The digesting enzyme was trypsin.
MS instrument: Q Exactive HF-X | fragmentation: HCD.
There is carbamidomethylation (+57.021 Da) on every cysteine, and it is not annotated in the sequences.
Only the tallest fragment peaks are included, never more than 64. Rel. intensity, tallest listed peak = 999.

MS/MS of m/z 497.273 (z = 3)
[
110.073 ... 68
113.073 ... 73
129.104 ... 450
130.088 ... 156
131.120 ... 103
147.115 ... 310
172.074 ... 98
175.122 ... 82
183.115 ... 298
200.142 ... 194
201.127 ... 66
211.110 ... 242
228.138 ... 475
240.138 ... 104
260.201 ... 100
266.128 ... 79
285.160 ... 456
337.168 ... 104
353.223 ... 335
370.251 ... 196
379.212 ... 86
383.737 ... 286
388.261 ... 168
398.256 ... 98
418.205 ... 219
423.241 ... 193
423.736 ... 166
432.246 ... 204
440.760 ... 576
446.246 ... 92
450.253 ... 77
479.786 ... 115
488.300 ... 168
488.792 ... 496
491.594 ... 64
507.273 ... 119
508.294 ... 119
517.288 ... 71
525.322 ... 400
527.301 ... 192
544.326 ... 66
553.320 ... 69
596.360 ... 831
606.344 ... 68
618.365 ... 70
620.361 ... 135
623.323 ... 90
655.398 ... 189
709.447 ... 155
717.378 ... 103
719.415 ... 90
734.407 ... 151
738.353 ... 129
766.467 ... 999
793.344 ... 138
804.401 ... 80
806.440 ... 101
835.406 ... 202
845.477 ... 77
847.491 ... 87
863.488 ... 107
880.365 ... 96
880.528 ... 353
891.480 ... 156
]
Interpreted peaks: 175.122: y(1); 508.294: y(4); 623.323: y(5); 738.353: y(6); 835.406: y(7); 418.205: y(7)^2; 398.256: b(4); 527.301: b(5); 655.398: b(6); 491.594: precursor-NH3^3
Candidate: RAGIEKPDDYVAR, fairly confident, 90%
Modified residues: none; Molecular formula: C64H104N20O21; Calculated monoisotopic mass: 1488.7685 Da; Matched intensity: 11%; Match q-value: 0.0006
Likely also present: LNGLAHQIK [z=2] - 147.115: y(1); 228.138: b(2); 260.201: y(2); 285.160: b(3); 388.261: y(3); 525.322: y(4); 596.360: y(5); 606.344: b(6); 709.447: y(6); 734.407: b(7); 766.467: y(7); 847.491: b(8)